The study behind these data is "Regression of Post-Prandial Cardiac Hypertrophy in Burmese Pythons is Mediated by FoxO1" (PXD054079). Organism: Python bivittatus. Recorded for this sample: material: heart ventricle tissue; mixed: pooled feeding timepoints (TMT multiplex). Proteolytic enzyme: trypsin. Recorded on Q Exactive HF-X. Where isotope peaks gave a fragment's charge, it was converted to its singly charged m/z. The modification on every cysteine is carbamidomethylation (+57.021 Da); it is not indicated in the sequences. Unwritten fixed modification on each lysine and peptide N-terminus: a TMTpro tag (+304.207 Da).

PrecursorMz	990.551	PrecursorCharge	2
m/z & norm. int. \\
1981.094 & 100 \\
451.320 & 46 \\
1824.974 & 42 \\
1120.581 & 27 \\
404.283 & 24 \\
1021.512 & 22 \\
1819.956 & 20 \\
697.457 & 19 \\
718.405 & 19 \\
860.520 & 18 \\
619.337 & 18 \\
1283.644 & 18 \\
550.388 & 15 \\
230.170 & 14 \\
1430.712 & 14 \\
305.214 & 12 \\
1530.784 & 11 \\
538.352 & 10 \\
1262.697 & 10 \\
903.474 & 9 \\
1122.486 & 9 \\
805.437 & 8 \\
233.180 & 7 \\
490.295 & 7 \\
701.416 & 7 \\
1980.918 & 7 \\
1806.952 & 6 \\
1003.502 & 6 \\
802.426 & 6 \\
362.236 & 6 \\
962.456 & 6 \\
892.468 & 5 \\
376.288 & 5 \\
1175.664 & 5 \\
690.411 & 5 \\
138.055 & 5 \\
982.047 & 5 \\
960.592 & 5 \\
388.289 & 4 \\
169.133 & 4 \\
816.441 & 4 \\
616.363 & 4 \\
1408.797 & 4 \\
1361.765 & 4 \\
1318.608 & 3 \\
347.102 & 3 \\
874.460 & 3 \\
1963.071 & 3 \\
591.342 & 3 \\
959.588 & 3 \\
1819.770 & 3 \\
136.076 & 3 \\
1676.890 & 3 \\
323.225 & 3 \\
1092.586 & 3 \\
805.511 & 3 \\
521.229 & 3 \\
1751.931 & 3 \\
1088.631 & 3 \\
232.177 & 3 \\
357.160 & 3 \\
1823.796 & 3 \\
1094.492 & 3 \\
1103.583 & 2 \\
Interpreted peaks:
- 451.320: y1 +K
- 550.388: y2 +V
- 697.457: y3 +F
- 860.520: y4 +Y
- 959.588: y5 +V
- 1088.631: y6 +E
- 1175.664: y7 +S
- 1262.697: y8 +S
- 1361.765: y9 +V
- 362.236: b1 +G
- 490.295: b2 +Q
- 619.337: b3 +E
- 718.405: b4 +V
- 805.437: b5 +S
- 892.468: b6 +S
- 1021.512: b7 +E
- 1120.581: b8 +V
- 1283.644: b9 +Y
- 1430.712: b10 +F
- 874.460: b6-H2O
- 1003.502: b7-H2O
- 591.342: a3
- 690.411: a4
- 1092.586: a8
- 136.076: Imm-Y
- 305.214: intact tag
Match: GQEVSSEVYFVK, 99%
Chemical formula: C78[13C]14H144N16[15N]4O27; Calculated monoisotopic mass: 1979.0861 Da; Share of listed intensity explained: 46%; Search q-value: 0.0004; Protein's organism: Python bivittatus; Residues the ladder does not order: none